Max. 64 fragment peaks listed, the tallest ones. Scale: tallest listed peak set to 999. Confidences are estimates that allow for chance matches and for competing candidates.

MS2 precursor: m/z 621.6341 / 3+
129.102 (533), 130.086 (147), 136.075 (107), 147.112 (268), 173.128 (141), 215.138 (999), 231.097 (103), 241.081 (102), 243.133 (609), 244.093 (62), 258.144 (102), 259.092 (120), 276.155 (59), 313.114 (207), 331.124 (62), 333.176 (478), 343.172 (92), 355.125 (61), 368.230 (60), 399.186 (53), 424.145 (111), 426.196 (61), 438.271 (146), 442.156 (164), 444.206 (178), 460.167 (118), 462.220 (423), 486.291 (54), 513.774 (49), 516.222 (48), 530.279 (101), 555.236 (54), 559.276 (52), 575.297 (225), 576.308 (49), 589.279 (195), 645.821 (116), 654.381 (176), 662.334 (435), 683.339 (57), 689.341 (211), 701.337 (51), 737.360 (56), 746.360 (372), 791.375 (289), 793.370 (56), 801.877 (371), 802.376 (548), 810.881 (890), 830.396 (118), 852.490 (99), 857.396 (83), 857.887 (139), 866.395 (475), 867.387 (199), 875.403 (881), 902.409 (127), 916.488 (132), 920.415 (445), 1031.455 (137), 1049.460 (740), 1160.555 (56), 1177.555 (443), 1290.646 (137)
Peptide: IEENSLKEEESIEGEK
Estimated probability: 99%
Next best: n/a
Modified residues: none; Monoisotopic mass: 1861.8793 Da; Mass error: +0.6 ppm; Matched intensity: 83%; Backbone bonds with an ion: 15 of 15; Precursor neutral mass: 1861.880 Da
Peaks accounted for:
147.112 → y1
276.155 → y2
333.176 → y3
462.220 → y4
575.297 → y5
662.334 → y6
791.375 → y7
920.415 → y8
1049.460 → y9
1177.555 → y10
589.279 → y10++
1290.646 → y11
645.821 → y11++
689.341 → y12++
746.360 → y13++
810.881 → y14++
875.403 → y15++
243.133 → b2
701.337 → b12++
129.102 → y1-H2O
130.086 → y1-NH3
258.144 → y2-H2O
444.206 → y4-H2O
902.409 → y8-H2O
1031.455 → y9-H2O
516.222 → y9-H2O++
737.360 → y13-H2O++
801.877 → y14-H2O++
802.376 → y14-NH3++
866.395 → y15-H2O++
555.236 → b5-H2O
215.138 → a2
231.097 → internal EE-CO
241.081 → internal EE-H2O
244.093 → internal EN
259.092 → internal EE
313.114 → internal ENS-H2O
331.124 → internal ENS
460.167 → internal EENS

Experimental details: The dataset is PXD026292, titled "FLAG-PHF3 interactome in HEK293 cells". Sample organism: Homo sapiens. The study identifies PHF3 as a reader of the phosphorylated RNA polymerase II C-terminal domain and a regulator of transcription and mRNA stability. This dataset maps the PHF3 interactome: FLAG-tagged PHF3 was transiently expressed in HEK293T cells and immunoprecipitated with anti-FLAG beads, with empty-vector immunoprecipitations as controls, across several independent experiments. The sample: strain: HEK293T; material: cells (anti-FLAG immunoprecipitate); treatment: empty vector control; time: 48 h after transfection; extract: glycine eluate, trypsin digest. The proteins were cleaved with trypsin. Fragment spectra were generated by HCD and measured on Q Exactive.